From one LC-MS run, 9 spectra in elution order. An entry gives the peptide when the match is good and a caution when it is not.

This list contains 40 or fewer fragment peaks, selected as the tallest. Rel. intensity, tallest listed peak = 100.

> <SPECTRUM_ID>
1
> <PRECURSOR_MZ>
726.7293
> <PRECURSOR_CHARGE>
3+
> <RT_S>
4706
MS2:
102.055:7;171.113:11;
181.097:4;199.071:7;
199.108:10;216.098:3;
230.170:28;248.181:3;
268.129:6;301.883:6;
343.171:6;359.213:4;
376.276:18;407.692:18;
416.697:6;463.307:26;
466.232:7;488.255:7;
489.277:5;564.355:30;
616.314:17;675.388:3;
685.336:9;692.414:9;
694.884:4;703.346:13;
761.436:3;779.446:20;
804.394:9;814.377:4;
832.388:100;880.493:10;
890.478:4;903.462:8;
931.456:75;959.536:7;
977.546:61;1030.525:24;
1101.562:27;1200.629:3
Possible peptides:
1) (tmt)-EEQSEVVAVPTSQTSK(tmt) picked at isotope +1: very high
Stretches of unproven order: none
Annotation:
mz,ion
102.055,imm. E
171.113,VA internal
181.097,PT-18 internal
199.108,PT internal
216.098,QS internal
230.170,tag ion
359.213,b1
376.276,y1
463.307,y2
488.255,b2
489.277,y7(2+)
564.355,y3
616.314,b3
675.388,y4-17
685.336,b4-18
692.414,y4
703.346,b4
761.436,y5-18
779.446,y5
804.394,a5
814.377,b5-18
832.388,b5
880.493,y6
903.462,a6
931.456,b6
959.536,y7-18
977.546,y7
1030.525,b7
1101.562,b8
1200.629,b9

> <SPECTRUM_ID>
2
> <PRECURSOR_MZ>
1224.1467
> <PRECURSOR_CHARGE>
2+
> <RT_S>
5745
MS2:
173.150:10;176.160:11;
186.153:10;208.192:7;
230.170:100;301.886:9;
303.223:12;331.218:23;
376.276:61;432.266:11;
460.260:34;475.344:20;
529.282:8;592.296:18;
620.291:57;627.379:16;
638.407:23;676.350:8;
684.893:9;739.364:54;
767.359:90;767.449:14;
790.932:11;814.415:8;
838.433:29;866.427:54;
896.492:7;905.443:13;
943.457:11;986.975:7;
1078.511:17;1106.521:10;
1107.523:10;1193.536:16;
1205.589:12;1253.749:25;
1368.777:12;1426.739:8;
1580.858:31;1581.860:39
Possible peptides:
1) (tmt)-TEC(cam)FVPDDK(tmt)EEYVK(tmt) picked at isotope +1: very high
Stretches of unproven order: P6-D7
Annotation:
mz,ion
230.170,tag ion
303.223,a1
331.218,b1
376.276,y1
432.266,a2
460.260,b2
475.344,y2
592.296,a3
620.291,b3
638.407,y3
684.893,y7(2+)
739.364,a4
767.359,b4
767.449,y4
790.932,y9(2+)
814.415,PDDK(tmt)E internal
838.433,a5
866.427,b5
896.492,y5
943.457,PDDK(tmt)EE internal
1078.511,b7
1193.536,b8
1253.749,y6
1368.777,y7
1580.858,y9
1581.860,y9 iso1

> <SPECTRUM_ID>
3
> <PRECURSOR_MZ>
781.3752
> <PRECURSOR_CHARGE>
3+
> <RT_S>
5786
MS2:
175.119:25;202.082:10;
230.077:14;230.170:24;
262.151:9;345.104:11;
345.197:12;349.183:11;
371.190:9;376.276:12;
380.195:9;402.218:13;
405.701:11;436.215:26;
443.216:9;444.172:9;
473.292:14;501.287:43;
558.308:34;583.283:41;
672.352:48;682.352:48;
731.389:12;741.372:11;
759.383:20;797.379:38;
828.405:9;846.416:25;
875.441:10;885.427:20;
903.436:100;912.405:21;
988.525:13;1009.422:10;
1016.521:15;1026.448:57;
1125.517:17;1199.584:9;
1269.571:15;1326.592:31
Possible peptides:
1) (tmt)-N(deam)GVGNSSGLGGSVNDDVFSSSR: very high
Stretches of unproven order: G11-S12
Annotation:
mz,ion
175.119,y1
202.082,NS internal
230.077,ND internal
230.170,tag ion
262.151,y2
345.104,NDD internal
345.197,b1
349.183,y3
402.218,b2
436.215,y4
444.172,VNDD internal
473.292,a3
501.287,b3
558.308,b4
583.283,y5
672.352,b5
682.352,y6
731.389,a6
741.372,b6-18
759.383,b6
797.379,y7
828.405,b7-18
846.416,b7
875.441,a8
885.427,b8-18
903.436,b8
912.405,y8
988.525,a9
1009.422,y9-17
1016.521,b9
1026.448,y9
1125.517,y10
1199.584,b12-18
1269.571,y12
1326.592,y13

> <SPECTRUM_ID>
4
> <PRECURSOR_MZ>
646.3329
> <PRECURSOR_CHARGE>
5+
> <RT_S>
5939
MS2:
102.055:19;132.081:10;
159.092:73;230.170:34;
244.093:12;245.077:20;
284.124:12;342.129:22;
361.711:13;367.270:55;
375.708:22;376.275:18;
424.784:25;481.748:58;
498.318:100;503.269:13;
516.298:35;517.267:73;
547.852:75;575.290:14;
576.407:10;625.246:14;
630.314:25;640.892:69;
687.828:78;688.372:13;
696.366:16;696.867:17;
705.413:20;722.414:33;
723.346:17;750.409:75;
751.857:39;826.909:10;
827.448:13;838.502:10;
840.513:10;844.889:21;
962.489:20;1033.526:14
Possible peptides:
1) (tmt)-ASAGPHPDAPEDAGADEEWVFDK(tmt)K(tmt) picked at isotope +1: very high
Stretches of unproven order: A1-G4, P5-H6, P7-D8, P10-E11
Annotation:
mz,ion
102.055,imm. E
159.092,imm. W
230.170,tag ion
244.093,DAG internal
245.077,ED internal
284.124,PDA internal
342.129,PED internal
367.270,y2(2+)
375.708,b6(2+)
376.275,y1
424.784,y3(2+)
481.748,b8(2+)
498.318,y4(2+)
516.298,b4
517.267,b9(2+)
547.852,y5(2+)
625.246,PDAPED internal
630.314,b11(2+)
640.892,y6(2+)
687.828,b12(2+)
705.413,y7(2+)
722.414,a6
723.346,b13(2+)
750.409,b6
751.857,b14(2+)
827.448,y9(2+)
844.889,b16(2+)
962.489,b8
1033.526,b9

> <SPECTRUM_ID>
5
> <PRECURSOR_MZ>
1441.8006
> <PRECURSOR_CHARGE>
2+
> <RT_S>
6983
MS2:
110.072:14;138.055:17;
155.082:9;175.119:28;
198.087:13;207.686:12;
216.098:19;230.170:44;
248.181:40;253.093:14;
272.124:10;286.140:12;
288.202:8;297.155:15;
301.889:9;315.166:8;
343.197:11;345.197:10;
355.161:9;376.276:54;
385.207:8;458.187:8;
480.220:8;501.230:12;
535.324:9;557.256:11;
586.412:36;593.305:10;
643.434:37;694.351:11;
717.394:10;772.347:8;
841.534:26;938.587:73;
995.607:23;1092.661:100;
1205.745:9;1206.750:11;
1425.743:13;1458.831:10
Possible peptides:
1) NTVGEVGDVITIQVHDIPGPPTGPIK(tmt): very high
Stretches of unproven order: N1-T2, G4-E5, V6-D8, V9-D16, P21-T22, P24-I25
Annotation:
mz,ion
110.072,imm. H
155.082,PG internal
198.087,b2-18
216.098,b2
230.170,tag ion
253.093,HD internal
272.124,VGD internal
286.140,VGE internal
297.155,b3-18
315.166,b3
343.197,TIQ internal
355.161,b4-17
376.276,y1
385.207,VGEV internal
480.220,QVHD internal
501.230,b5
586.412,y3
643.434,y4
772.347,b8
841.534,y6
938.587,y7
995.607,y8
1092.661,y9
1205.745,y10
1206.750,y10 iso1

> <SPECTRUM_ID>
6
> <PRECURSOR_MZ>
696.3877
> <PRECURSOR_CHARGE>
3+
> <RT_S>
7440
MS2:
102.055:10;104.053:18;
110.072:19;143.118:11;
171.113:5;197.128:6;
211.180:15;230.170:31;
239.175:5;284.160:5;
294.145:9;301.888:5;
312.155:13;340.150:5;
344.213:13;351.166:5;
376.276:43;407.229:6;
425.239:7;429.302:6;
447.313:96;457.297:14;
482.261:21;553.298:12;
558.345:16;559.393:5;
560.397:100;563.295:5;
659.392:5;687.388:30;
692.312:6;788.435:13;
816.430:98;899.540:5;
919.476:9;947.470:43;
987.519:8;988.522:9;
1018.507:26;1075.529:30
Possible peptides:
1) (tmt)-NLTEEMAGLD(-h2o)EIIAK(tmt): moderate
2) (tmt)-NLTEEMAGLDE(-h2o)IIAK(tmt): very low
These differ only in where the modification sits.
Annotation (first sequence):
mz,ion
102.055,imm. E
104.053,imm. M
143.118,GL-28 internal
171.113,GL internal
230.170,tag ion
340.150,LD(-h2o)E internal
344.213,b1
376.276,y1
429.302,a2
447.313,y2
457.297,b2
558.345,b3
560.397,y3
659.392,a4
687.388,b4
788.435,a5
816.430,b5
899.540,y6
919.476,a6
947.470,b6
1018.507,b7
1075.529,b8

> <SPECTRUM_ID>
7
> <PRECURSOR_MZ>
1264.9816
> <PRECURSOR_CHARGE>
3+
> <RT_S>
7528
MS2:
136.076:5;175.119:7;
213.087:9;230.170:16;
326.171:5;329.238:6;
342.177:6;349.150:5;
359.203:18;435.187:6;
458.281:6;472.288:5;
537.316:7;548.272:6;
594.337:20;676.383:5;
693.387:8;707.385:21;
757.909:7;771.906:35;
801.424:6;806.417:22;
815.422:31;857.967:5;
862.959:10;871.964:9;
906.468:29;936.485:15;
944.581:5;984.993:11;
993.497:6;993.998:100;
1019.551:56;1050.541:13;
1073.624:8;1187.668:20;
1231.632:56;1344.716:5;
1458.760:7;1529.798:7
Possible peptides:
1) (tmt)-VEK(tmt)EENPEESIEDIYANIPDLPSSYIPSR picked at isotope +1: very high
Stretches of unproven order: K3-E4, P7-E8, P19-D20, P22-Y25, P27-S28
Annotation:
mz,ion
136.076,imm. Y
175.119,y1
213.087,PD internal
230.170,tag ion
326.171,IPD internal
329.238,b1
342.177,y3-17
349.150,YAN internal
359.203,y3
435.187,PSSY internal
458.281,b2
472.288,y4
537.316,b5(2+)
548.272,PSSYI internal
594.337,b6(2+)
707.385,b8(2+)
771.906,b9(2+)
806.417,b10-18(2+)
815.422,b10(2+)
862.959,b11-18(2+)
871.964,b11(2+)
906.468,y8
936.485,b12(2+)
944.581,b4
984.993,b13-18(2+)
993.998,b13(2+)
1019.551,y9
1050.541,b14(2+)
1073.624,b5
1187.668,b6
1231.632,y11
1344.716,y12
1458.760,y13
1529.798,y14

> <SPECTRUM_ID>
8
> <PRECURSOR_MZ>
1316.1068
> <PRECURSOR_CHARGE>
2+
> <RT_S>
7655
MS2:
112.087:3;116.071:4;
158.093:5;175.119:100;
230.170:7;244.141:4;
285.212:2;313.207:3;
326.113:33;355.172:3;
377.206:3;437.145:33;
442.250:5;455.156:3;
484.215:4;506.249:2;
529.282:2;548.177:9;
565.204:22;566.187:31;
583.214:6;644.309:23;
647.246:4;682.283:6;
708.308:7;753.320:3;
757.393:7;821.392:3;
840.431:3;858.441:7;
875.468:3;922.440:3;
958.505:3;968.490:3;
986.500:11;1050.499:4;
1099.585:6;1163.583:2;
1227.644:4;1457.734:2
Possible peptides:
1) (tmt)-M(ox)ESDLTQLQTEVEEAVQEC(triox)R: high
Stretches of unproven order: S3-D4, Q9-E14
Annotation:
mz,ion
112.087,imm. R-17
158.093,y1-17
175.119,y1
230.170,tag ion
326.113,y2
377.206,b1
437.145,y3-18
442.250,b2-64
455.156,y3
506.249,b2
529.282,b3-64
565.204,y4-18
566.187,y4-17
583.214,y4
644.309,b4-64
682.283,y5
708.308,b4
753.320,y6
757.393,b5-64
821.392,b5
858.441,b6-64
922.440,b6
986.500,b7-64
1050.499,b7
1099.585,b8-64
1163.583,b8
1227.644,b9-64
1457.734,b11-64

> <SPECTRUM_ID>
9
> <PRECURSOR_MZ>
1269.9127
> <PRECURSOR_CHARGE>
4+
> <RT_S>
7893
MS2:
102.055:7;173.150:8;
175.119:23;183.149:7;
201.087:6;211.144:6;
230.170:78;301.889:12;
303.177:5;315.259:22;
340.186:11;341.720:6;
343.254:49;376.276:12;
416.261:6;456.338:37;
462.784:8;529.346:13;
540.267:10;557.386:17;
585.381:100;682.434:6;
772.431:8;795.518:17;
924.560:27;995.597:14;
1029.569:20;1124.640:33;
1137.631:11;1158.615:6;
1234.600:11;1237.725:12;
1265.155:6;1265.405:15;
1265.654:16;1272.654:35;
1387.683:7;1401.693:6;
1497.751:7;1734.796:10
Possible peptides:
1) (tmt)-LLEPLEAEIQQGVNLK(tmt)EEDFNK(tmt)DMSEDNEGTVNELLQR picked at isotope +2: high
Stretches of unproven order: Q10-D19, F20-D23, M24-E26, G30-V32, N33-E34
Annotation:
mz,ion
102.055,imm. E
175.119,y1
183.149,PL-28 internal
201.087,EA internal
211.144,PL internal
230.170,tag ion
303.177,y2
315.259,a1
340.186,LEP internal
343.254,b1
416.261,y3
456.338,b2
529.346,y4
540.267,PLEAE internal
557.386,a3
585.381,b3
682.434,b4
772.431,y6
795.518,b5
924.560,b6
995.597,b7
1029.569,y9
1124.640,b8
1158.615,y10
1234.600,y19(2+)
1237.725,b9
1265.155,parent-17(4+)
1265.405,parent-17(4+) iso1
1265.654,parent-17(4+) iso2
1272.654,y11
1387.683,y12
1734.796,y15

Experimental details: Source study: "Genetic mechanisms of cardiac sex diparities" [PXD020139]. Organism: Mus musculus. Sample details: material: heart; mixed conditions: sexes and strains or genotypes in one TMT set; fraction: 3. The peptides result from digestion with trypsin. How were the spectra acquired? On Q Exactive HF, using HCD.